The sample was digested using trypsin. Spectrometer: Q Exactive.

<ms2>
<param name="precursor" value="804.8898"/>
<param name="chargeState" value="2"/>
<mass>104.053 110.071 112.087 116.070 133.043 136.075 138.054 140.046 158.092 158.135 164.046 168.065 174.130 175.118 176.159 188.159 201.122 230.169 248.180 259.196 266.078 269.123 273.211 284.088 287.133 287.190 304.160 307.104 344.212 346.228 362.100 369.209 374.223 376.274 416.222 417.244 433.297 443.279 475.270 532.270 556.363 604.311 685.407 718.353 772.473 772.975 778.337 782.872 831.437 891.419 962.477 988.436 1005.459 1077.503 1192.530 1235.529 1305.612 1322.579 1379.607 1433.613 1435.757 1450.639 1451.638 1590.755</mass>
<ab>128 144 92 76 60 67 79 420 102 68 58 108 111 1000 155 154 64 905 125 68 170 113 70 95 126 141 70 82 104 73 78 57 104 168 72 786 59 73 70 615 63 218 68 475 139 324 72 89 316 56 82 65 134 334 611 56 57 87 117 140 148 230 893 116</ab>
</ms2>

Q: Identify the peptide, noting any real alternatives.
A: [TMT6plex]-GSTENIMDDIER
Probability: 0.99

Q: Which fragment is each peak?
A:
175.118: y1
304.160: y2
417.244: y3
532.270: y4
778.337: y6
891.419: y7
1005.459: y8
1322.579: y11
287.190: b1
374.223: b2
475.270: b3
604.311: b4
718.353: b5
831.437: b6
962.477: b7
1077.503: b8
1192.530: b9
1305.612: b10
158.092: y1-NH3
287.133: y2-NH3
988.436: y8-NH3
259.196: a1
346.228: a2
362.100: MDD internal
104.053: Imm-M
112.087: Imm-R-NH3
230.169: whole tag

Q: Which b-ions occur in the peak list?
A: b1, b2, b3, b4, b5, b6, b7, b8, b9 and b10.